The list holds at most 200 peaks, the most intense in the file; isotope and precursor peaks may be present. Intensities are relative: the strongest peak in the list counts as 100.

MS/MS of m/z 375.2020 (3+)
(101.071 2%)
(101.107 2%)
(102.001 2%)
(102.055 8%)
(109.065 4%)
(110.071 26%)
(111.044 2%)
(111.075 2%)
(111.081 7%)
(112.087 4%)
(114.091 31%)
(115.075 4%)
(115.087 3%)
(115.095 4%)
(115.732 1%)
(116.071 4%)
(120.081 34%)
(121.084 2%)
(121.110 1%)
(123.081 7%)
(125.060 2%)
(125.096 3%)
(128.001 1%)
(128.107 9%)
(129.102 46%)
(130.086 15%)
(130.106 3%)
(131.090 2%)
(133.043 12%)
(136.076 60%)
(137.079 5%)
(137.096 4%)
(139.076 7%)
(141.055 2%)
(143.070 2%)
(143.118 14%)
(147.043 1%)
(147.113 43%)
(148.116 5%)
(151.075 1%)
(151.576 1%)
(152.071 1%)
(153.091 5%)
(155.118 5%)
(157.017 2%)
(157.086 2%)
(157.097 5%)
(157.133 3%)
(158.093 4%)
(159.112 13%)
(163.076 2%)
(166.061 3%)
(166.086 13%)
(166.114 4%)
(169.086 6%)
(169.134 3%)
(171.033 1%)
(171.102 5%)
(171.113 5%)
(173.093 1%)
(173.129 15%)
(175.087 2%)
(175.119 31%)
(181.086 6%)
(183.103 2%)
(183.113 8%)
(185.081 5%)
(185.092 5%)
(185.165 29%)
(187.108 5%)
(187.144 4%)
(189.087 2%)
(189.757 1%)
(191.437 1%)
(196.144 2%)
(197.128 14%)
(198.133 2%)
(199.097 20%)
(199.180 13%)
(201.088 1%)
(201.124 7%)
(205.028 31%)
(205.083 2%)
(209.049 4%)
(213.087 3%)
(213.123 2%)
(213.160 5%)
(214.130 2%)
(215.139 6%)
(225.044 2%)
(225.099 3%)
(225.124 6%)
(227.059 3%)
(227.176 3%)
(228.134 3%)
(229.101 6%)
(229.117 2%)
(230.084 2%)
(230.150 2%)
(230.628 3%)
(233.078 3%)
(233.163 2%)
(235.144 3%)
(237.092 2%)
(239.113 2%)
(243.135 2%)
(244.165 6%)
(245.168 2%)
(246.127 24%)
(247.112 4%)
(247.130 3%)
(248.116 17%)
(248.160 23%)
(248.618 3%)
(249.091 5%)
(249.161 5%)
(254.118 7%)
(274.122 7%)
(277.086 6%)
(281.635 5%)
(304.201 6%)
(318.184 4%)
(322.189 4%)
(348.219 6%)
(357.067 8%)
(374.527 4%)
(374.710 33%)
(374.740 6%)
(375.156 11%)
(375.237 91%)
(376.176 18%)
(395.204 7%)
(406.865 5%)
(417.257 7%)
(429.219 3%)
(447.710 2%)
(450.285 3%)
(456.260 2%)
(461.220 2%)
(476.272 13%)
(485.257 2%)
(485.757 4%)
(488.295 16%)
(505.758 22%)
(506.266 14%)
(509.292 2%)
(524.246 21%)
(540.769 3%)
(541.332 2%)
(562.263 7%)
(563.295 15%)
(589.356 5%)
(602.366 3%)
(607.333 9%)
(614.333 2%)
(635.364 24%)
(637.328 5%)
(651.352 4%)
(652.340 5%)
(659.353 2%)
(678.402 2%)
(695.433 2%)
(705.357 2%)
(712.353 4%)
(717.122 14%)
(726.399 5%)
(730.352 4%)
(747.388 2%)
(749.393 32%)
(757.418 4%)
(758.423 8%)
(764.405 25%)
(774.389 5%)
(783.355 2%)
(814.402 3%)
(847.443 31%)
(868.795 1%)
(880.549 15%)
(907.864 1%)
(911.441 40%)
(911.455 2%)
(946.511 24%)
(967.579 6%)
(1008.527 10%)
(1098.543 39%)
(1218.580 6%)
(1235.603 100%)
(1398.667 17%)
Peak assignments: 147.113 y1, 417.257 y3, 488.295 y4, 635.364 y5, 318.184 y5^2, 764.405 y6, 911.441 y7, 505.758 y8^2, 213.160 b2, 129.102 y1-H2O, 130.086 y1-NH3, 847.443 y7-CH4SO, 447.710 y7-NH3^2, 946.511 y8-CH4SO, 185.165 a2, 101.107 Imm-K, 102.055 Imm-E, 112.087 Imm-R-NH3, 120.081 Imm-F, 121.084 Imm-F iso1, 130.106 y1-H2O iso1, 131.090 y1-NH3 iso1, 148.116 y1 iso1
Proposed sequence: LVM[Oxidation]EFANRK
Certainty: 99%
Modified residues: oxidation on M3
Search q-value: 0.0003
Protein: FRIGIDA-like protein (LOC107796197, A0A1S4ACN3)
Residues: 263-271
Order not fixed by the main ion series: N7-R8

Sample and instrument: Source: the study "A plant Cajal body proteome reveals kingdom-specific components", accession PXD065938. Derived from Nicotiana benthamiana. Recorded for this sample: material: leaf nuclear fractions and isolated Cajal bodies; extract: fluorescence-activated sorted nuclei and particles, crosslink reversed; method: label-free, Orbitrap Exploris 480, top20 HCD; pooled peak list. Proteins were proteolysed with trypsin. Processing: isotope clusters collapsed and converted to charge 1; other peaks left as measured.